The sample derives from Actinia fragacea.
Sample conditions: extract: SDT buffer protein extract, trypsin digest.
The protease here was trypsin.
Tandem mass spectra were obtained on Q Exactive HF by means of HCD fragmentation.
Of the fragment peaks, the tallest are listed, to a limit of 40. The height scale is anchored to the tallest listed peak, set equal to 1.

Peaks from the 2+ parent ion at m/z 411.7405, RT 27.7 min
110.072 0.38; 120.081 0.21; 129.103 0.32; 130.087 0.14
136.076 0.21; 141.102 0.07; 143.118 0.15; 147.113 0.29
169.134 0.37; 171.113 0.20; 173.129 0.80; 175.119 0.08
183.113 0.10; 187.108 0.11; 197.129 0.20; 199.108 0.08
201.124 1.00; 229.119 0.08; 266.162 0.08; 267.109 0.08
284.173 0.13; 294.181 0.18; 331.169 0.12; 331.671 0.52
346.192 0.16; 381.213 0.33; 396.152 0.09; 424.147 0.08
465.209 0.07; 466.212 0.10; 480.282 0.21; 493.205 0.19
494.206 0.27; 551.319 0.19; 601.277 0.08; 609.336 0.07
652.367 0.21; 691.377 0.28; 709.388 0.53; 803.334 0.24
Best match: LGTAVSFK
Match probability: 99%
Elemental formula: C38H63N9O11
Monoisotopic mass: 821.4647 Da
Intensity explained: 38%
Bonds covered: 7 of 7
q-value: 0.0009
Source protein: Deleted in malignant brain tumors 1 protein-like (LOC116299620, A0A6P8IDD0)
Position in protein: 1138-1145
Precursor neutral mass: 821.466 Da
Fragment matches: 120.081 [imm F], 129.103 [y1-H2O], 130.087 [y1-NH3], 143.118 [a2], 147.113 [y1], 171.113 [b2], 294.181 [y2], 346.192 [y7-H2O(2+)], 381.213 [y3], 480.282 [y4], 551.319 [y5], 652.367 [y6], 691.377 [y7-H2O], 709.388 [y7]